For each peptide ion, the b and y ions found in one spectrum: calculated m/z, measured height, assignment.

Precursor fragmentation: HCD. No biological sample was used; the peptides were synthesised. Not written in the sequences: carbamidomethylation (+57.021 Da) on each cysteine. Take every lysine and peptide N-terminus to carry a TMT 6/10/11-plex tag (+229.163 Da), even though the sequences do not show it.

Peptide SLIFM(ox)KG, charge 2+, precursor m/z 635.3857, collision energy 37
317.202 [70] [b1+]
430.286 [100] [b2+]
433.297 [35] [y2+]
543.370 [99] [b3+]
580.333 [7] [y3+]
597.870 [2] [b6++]
690.439 [45] [b4+]
727.401 [13] [y4+]
837.474 [4] [b5+]
840.485 [6] [y5+]
953.569 [4] [y6+]

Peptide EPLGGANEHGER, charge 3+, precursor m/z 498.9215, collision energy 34
175.119 [28] [y1+]
249.625 [36] [y4++]
304.162 [4] [y2+]
314.146 [8] [y5++]
359.213 [64] [b1+]
361.183 [64] [y3+]
371.167 [36] [y6++]
406.686 [16] [y7++]
435.197 [16] [y8++]
456.266 [44] [b2+]
463.707 [16] [y9++]
498.242 [100] [y4+]
567.791 [8] [b9++]
568.776 [24] [y11++]
569.350 [32] [b3+]
596.301 [8] [b10++]
626.371 [24] [b4+]
627.284 [24] [y5+]
660.823 [8] [b11++]
683.393 [80] [b5+]
741.327 [36] [y6+]
754.430 [32] [b6+]
812.365 [8] [y7+]
868.473 [16] [b7+]
926.407 [20] [y9+]
997.515 [16] [b8+]

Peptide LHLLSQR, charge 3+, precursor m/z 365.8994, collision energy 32
175.119 [31] [y1+]
240.660 [32] [b2++]
297.202 [5] [b3++]
303.178 [6] [y2+]
343.254 [71] [b1+]
377.222 [3] [y6++]
390.210 [69] [y3+]
397.260 [2] [b5++]
480.313 [100] [b2+]
503.294 [72] [y4+]
593.397 [11] [b3+]
616.378 [18] [y5+]
753.437 [1] [y6+]

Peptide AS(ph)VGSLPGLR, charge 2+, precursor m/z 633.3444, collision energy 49
175.119 [100] [y1+]
288.203 [6] [y2+]
301.207 [39] [b1+]
442.277 [36] [y4+]
555.361 [6] [y5+]
624.296 [3] [b4+]
642.393 [3] [y6+]
699.415 [8] [y7+]
798.483 [3] [y8+]

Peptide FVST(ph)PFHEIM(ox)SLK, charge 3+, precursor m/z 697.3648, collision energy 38
376.276 [100] [y1+]
377.239 [37] [b1+]
476.307 [52] [b2+]
489.360 [49] [y2+]
551.810 [47] [y7++]
563.270 [34] [b7++]
563.339 [13] [b3+]
576.392 [95] [y3+]
625.344 [6] [y8++]
627.792 [43] [b8++]
673.871 [23] [y9++]
684.334 [9] [b9++]
723.427 [45] [y4+]
744.353 [7] [b4+]
836.511 [34] [y5+]
965.554 [21] [y6+]
988.474 [23] [b6+]

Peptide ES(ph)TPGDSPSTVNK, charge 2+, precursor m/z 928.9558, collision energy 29
359.213 [27] [b1+]
376.276 [20] [y1+]
490.319 [22] [y2+]
526.211 [19] [b2+]
589.387 [9] [y3+]
615.830 [2] [y10++]
627.259 [15] [b3+]
690.435 [7] [y4+]
724.312 [3] [b4+]
777.467 [4] [y5+]
874.520 [28] [y6+]
896.360 [61] [b6+]
961.552 [100] [y7+]
983.392 [5] [b7+]
1076.578 [5] [y8+]
1133.600 [6] [y9+]
1230.653 [52] [y10+]
1331.700 [20] [y11+]
1481.636 [2] [b12+]
1498.699 [2] [y12+]

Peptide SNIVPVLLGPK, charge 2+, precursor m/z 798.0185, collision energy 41
317.202 [23] [b1+]
376.276 [21] [y1+]
431.245 [100] [b2+]
473.328 [50] [y2+]
530.350 [68] [y3+]
544.329 [100] [b3+]
643.398 [76] [b4+]
740.450 [5] [b5+]
756.518 [16] [y5+]
839.519 [14] [b6+]
855.586 [4] [y6+]
952.639 [32] [y7+]
1051.708 [3] [y8+]
1065.687 [2] [b8+]

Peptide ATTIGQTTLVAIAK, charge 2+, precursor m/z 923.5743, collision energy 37
301.207 [51] [b1+]
376.276 [82] [y1+]
402.255 [49] [b2+]
447.313 [87] [y2+]
503.303 [100] [b3+]
560.397 [47] [y3+]
616.387 [61] [b4+]
631.434 [82] [y4+]
673.408 [37] [b5+]
730.502 [38] [y5+]
773.474 [16] [y13++]
801.467 [50] [b6+]
843.586 [22] [y6+]
902.514 [30] [b7+]
944.634 [20] [y7+]
1003.562 [37] [b8+]
1045.682 [22] [y8+]
1116.646 [40] [b9+]
1173.740 [8] [y9+]
1215.715 [43] [b10+]
1230.762 [37] [y10+]
1286.752 [35] [b11+]
1343.846 [9] [y11+]
1399.836 [13] [b12+]
1444.894 [7] [y12+]
1470.873 [5] [b13+]
1545.941 [6] [y13+]

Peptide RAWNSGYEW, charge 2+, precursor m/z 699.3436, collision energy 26
205.097 [11] [y1+]
334.140 [4] [y2+]
379.219 [3] [b4++]
386.271 [4] [b1+]
422.735 [2] [b5++]
451.246 [7] [b6++]
457.308 [2] [b2+]
532.777 [18] [b7++]
597.299 [100] [b8++]
643.388 [3] [b3+]
757.431 [3] [b4+]
844.463 [2] [b5+]
901.484 [8] [b6+]
941.379 [1] [y7+]
1012.416 [1] [y8+]
1064.547 [15] [b7+]
1193.590 [20] [b8+]

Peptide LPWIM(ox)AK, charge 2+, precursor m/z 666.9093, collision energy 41
343.254 [100] [b1+]
376.276 [26] [y1+]
440.307 [6] [b2+]
447.313 [31] [y2+]
495.786 [3] [y6++]
594.348 [7] [y3+]
626.386 [11] [b3+]
707.432 [5] [y4+]
739.470 [6] [b4+]
893.512 [2] [y5+]
990.564 [6] [y6+]

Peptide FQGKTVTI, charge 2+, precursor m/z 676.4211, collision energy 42
132.102 [3] [y1+]
233.150 [17] [y2+]
377.239 [100] [b1+]
460.292 [39] [b4++]
488.305 [3] [y7++]
505.297 [62] [b2+]
510.816 [88] [b5++]
560.350 [47] [b6++]
562.319 [25] [b3+]
610.874 [22] [b7++]
790.524 [9] [y5+]
847.545 [28] [y6+]
919.577 [5] [b4+]
975.604 [18] [y7+]
1020.624 [6] [b5+]